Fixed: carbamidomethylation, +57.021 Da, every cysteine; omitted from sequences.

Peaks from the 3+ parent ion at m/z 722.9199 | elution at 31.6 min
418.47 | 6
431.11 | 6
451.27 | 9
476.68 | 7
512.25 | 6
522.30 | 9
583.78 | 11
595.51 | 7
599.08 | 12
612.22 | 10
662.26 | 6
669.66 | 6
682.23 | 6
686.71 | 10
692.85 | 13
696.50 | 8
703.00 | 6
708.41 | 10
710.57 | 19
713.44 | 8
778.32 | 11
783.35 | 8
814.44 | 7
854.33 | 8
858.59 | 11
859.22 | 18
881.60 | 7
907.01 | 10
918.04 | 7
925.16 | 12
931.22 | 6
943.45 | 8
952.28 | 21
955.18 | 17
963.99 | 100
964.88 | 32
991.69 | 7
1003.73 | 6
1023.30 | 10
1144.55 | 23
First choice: M(ox)DPNCSCAAGGSCTCAGSCK
Certainty: probable
Elemental formula: C77H127N27O34S6; Monoisotopic mass: 2165.7363 Da; Bonds covered: 7 of 19; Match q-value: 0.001; Species: Canis lupus; Order taken from the database: M1-A8, G10-S12, G17-K20
Ion assignments: y(4)+ = 451.27 | y(5)+ = 522.30 | y(6)+ = 682.23 | b(13)++ = 692.85 | y(7)+ = 783.35 | b(15)-H2O++ = 814.44 | b(16)++ = 859.22 | y(8)+ = 943.45 | b(8)+ = 952.28 | b(9)+ = 1023.30 | y(11)+ = 1144.55

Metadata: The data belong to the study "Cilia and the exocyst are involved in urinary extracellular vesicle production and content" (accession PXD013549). Sample origin: Canis lupus familiaris. The sample: strain: MDCK; material: extracellular vesicles from conditioned medium; medium: MEM with 5% exosome-depleted FBS; extract: ultracentrifugation pellet, tryptic digest. Protein cleavage by trypsin. MS instrument: LTQ Orbitrap Elite. Low-resolution MS/MS; allow 0.5 m/z on fragment masses.